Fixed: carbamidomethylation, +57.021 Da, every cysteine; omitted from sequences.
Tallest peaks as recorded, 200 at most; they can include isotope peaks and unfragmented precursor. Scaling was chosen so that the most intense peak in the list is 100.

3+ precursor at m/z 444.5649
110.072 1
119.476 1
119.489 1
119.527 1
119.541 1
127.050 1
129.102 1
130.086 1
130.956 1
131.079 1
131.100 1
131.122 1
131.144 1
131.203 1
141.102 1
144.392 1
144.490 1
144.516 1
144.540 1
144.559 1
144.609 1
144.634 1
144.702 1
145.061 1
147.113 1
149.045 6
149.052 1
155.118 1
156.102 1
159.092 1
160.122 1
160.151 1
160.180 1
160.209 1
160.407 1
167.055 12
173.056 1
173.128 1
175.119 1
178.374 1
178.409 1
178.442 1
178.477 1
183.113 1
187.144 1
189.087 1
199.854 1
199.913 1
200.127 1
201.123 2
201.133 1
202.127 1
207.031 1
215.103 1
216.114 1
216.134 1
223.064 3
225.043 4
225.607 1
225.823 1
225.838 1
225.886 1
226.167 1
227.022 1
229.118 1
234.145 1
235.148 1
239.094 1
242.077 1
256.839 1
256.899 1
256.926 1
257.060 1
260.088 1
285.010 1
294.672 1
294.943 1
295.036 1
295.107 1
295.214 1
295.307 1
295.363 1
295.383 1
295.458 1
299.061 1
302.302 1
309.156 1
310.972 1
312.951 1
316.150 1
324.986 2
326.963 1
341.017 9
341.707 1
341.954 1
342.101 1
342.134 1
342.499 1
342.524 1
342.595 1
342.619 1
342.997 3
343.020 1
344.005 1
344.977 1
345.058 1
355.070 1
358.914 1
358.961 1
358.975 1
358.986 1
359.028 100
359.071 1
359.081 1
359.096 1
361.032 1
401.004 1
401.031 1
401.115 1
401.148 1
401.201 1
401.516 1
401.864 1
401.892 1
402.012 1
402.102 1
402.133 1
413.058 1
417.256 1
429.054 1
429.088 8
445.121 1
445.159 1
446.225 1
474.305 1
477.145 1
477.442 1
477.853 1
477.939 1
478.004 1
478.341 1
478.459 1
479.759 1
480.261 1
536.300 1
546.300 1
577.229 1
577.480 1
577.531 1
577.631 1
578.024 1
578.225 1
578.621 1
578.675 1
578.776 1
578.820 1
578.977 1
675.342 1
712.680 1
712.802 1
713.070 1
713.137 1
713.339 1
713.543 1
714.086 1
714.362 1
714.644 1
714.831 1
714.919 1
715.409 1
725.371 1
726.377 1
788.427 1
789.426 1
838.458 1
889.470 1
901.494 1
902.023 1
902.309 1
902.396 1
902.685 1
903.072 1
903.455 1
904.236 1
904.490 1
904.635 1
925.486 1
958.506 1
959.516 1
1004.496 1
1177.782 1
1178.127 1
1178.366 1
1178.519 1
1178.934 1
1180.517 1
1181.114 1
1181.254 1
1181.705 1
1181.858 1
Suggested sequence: DIVDTLEEK[GG]R (0.60)
Observed mass: 1330.673 Da
Fragment assignments: [(175.12, "y1"), (201.12, "a2"), (202.13, "a2 isotope"), (229.12, "b2"), (417.26, "y2"), (546.30, "y3"), (675.34, "y4"), (788.43, "y5"), (789.43, "y5 isotope"), (889.47, "y6"), (1004.50, "y7")]

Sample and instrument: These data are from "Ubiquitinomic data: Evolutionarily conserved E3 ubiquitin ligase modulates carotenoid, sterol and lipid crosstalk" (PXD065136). Source species: Phaffia rhodozyma. Sample details: strain: CBS 6938; material: cells; time: 12 h culture; extract: K-ε-GG ubiquitin remnant peptide enrichment. Proteolysis: trypsin. Instrument: Q Exactive HF-X; fragmentation: HCD.